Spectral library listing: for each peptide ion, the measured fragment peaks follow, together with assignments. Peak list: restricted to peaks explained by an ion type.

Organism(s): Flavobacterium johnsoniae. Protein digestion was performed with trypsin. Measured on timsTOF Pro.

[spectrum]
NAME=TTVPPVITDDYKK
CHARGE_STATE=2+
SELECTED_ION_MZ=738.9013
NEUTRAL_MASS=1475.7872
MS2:
284.16  2.24 = b3-H2O
302.17  1.04 = b3
553.30  1.39 = y4
637.85  3.08 = y11^2
769.37  2.15 = y6
981.53  1.15 = y8
1078.58  7.77 = y9
1175.63  100.00 = y10
1274.70  1.11 = y11
1476.80  6.25 = p
Match confidence: 0.99